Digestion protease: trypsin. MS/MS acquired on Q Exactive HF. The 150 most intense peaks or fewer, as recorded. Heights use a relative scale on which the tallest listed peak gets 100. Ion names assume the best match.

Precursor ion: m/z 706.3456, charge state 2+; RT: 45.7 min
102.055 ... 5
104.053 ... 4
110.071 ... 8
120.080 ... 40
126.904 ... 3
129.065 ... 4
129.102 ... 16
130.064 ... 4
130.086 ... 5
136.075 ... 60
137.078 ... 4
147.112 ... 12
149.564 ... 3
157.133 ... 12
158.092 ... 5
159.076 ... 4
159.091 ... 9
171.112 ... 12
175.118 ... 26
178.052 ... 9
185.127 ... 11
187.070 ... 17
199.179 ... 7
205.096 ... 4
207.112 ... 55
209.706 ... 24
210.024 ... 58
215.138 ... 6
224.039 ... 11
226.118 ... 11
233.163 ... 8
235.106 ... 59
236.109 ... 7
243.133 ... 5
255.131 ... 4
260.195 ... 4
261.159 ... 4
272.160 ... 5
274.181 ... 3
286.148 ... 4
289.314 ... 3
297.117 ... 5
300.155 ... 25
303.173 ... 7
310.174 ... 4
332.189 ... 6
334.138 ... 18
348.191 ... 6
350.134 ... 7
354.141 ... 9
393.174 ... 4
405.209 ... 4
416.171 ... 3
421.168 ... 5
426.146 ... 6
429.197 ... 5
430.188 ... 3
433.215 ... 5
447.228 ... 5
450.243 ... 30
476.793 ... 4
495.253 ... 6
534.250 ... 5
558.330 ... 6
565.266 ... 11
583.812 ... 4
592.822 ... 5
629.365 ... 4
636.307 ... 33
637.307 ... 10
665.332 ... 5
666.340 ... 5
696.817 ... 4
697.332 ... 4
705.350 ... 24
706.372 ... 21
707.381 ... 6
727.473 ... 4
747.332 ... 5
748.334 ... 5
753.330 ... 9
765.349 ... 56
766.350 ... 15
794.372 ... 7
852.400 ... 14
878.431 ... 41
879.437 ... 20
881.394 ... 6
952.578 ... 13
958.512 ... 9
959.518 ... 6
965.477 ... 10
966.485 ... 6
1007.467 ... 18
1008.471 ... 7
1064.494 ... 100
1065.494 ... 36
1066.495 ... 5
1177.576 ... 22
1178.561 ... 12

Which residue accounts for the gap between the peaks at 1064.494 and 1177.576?
The spacing of 113.082 matches leucine or isoleucine (L/I), whose residue mass is 113.084.

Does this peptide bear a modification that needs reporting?
Nope.

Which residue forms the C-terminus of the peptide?
It is arginine (R).

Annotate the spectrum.
102.055,Imm-E
120.080,Imm-F
136.075,Imm-Y
137.078,Imm-Y+i
157.133,internal-AI-CO
158.092,y1-NH3
159.076,internal-GE-CO
171.112,internal-IG
175.118,y1
185.127,internal-AI
187.070,internal-GE
207.112,a2
215.138,internal-EI-CO
235.106,b2
236.109,b2+i
243.133,internal-EI
286.148,y2-NH3
300.155,internal-IGE
303.173,y2
334.138,internal-ADF
348.191,b3
405.209,b4
429.197,internal-GEIE
433.215,y3-NH3
450.243,y3
534.250,b5
565.266,y4
636.307,y5
637.307,y5+i
697.332,prec-H2O^2
747.332,y6-H2O
765.349,y6
766.350,y6+i
878.431,y7
879.437,y7+i
1007.467,y8
1008.471,y8+i
1064.494,y9
1065.494,y9+i
1066.495,y9+2i
1177.576,y10

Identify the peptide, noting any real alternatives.
YAIGEIEADFQR (confidence 99%)

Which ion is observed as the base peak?
m/z 1064.494 = y9; the last 9 residues (GEIEADFQR), charge 1+.

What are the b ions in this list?
b2, b3, b4 and b5.